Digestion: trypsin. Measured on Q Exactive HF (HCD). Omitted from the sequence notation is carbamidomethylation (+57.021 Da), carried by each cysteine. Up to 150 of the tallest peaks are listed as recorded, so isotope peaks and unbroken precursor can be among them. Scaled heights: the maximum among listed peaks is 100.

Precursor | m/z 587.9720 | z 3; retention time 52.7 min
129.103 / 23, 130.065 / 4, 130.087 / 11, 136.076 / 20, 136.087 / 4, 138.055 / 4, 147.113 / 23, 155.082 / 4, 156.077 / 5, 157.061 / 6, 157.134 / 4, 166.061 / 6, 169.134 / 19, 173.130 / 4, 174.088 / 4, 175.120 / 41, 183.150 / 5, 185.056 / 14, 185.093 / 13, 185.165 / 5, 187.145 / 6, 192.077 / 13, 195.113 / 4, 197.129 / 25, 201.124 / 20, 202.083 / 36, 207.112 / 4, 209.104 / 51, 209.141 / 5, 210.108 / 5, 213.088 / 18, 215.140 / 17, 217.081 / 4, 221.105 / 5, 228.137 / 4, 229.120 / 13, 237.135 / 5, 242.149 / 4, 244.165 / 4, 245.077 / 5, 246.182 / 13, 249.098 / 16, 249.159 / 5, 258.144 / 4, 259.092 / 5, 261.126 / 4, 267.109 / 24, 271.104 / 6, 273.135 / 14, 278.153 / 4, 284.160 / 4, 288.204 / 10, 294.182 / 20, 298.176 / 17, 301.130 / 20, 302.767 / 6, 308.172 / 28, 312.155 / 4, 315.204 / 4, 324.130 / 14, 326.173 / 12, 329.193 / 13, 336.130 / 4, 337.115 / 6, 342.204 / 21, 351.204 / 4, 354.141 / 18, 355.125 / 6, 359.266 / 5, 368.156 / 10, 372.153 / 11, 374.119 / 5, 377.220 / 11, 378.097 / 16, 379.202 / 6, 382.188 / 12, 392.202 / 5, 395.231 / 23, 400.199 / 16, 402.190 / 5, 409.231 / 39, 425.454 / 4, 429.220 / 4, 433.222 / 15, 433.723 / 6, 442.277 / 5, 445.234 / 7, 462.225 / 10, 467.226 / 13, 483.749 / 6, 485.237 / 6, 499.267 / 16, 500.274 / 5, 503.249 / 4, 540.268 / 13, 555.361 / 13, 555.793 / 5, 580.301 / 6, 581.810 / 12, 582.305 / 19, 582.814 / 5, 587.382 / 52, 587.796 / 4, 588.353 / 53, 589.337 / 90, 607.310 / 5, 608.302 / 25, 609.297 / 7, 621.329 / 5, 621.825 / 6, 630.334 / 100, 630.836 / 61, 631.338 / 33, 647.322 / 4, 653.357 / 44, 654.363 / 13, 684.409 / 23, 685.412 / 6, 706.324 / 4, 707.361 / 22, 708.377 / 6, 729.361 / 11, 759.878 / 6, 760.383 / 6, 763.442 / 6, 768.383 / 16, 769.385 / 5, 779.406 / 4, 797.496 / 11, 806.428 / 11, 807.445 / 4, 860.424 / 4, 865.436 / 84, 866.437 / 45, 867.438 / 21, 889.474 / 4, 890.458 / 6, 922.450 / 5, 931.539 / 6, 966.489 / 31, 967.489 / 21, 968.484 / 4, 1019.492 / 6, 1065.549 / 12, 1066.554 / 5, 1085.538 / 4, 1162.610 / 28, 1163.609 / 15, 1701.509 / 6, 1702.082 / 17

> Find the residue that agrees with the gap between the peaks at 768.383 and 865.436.
Gap: 97.053 | Match: proline (P) | Residue mass: 97.053

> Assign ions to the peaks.
174.088 (a2); 175.120 (y1); 185.056 (b2-NH3); 202.083 (b2); 271.104 (b3-H2O); 294.182 (int(PPV)); 298.176 (int(PVT)); 326.173 (int(PDL)); 372.153 (b4-H2O); 392.202 (y3-NH3); 395.231 (int(PPVT)); 409.231 (y3); 433.222 (y7^2); 433.723 (y7^2+i); 483.749 (y8^2); 485.237 (b5-H2O); 503.249 (b5); 540.268 (y4); 581.810 (y10^2); 607.310 (int(PPVTPD)); 621.329 (y11-H2O^2); 621.825 (y11-NH3^2); 630.334 (y11^2); 630.836 (y11^2+i); 631.338 (y11^2+2i); 653.357 (y5); 654.363 (y5+i); 768.383 (y6); 769.385 (y6+i); 865.436 (y7); 866.437 (y7+i); 867.438 (y7+2i); 966.489 (y8); 967.489 (y8+i); 968.484 (y8+2i); 1065.549 (y9); 1066.554 (y9+i); 1162.610 (y10); 1163.609 (y10+i)

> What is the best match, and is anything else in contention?
SNSTLPPVTPDLMPHR
Est. probability: 0.99

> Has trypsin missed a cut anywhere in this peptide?
It has none.